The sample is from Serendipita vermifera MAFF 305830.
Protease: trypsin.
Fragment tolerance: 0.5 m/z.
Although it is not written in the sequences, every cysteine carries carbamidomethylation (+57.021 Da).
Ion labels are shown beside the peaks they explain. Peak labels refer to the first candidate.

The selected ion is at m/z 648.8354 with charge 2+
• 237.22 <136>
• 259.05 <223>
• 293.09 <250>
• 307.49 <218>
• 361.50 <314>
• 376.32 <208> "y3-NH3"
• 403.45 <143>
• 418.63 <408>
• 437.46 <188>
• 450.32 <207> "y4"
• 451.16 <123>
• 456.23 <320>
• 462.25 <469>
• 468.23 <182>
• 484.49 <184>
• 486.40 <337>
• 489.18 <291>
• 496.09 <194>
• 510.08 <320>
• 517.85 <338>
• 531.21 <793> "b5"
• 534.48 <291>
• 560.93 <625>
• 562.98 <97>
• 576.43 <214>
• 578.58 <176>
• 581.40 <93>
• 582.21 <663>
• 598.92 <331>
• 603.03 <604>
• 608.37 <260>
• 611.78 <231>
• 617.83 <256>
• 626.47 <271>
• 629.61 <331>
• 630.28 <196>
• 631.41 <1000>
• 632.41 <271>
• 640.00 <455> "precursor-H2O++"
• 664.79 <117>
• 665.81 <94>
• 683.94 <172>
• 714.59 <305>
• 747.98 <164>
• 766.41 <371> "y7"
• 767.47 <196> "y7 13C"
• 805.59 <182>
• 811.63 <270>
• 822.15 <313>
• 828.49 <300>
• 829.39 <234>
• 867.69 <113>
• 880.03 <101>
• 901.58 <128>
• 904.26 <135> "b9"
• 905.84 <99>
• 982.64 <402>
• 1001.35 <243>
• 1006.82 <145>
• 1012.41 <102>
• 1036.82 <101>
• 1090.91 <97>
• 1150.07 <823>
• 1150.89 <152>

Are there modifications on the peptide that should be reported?
No.

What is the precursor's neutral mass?
Take the m/z, subtract 1.00728, multiply what remains by 2, and you get 1295.656 Da.

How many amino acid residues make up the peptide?
Residue count: 12.

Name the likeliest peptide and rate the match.
AMQSLTSQGFVK - very strong

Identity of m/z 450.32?
Peak m/z 450.32 -> y4: the last 4 residues (GFVK), charge 1+.

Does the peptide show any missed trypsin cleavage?
The peptide contains none.